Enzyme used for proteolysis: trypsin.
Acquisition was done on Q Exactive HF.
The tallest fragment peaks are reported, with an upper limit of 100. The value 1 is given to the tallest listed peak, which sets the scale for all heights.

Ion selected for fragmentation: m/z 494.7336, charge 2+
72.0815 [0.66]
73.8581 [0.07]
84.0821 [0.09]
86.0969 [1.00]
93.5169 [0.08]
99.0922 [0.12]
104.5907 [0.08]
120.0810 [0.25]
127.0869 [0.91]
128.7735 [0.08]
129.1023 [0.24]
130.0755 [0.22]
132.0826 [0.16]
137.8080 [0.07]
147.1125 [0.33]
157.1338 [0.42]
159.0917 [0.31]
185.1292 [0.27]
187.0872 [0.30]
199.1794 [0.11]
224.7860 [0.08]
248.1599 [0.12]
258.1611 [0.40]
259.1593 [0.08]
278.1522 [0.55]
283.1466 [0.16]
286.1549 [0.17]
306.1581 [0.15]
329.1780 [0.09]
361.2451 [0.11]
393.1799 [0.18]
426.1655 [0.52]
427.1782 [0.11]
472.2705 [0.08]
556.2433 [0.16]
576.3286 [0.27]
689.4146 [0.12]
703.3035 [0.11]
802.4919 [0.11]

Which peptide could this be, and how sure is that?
{"VWFYDMK": 0.99}

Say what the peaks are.
- 72.08: imm V
- 84.08: imm K-NH3
- 120.08: imm F
- 129.10: y1-H2O
- 147.11: y1
- 159.09: imm W
- 258.16: a2
- 278.15: y2
- 286.15: b2
- 393.18: y3
- 426.17: int FYD
- 556.24: y4

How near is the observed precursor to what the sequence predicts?
Expected m/z 494.7335; deviation +0.2 ppm.

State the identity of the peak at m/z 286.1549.
What appears at m/z 286.1549 is b2, namely the first 2 residues (VW), charge 1+.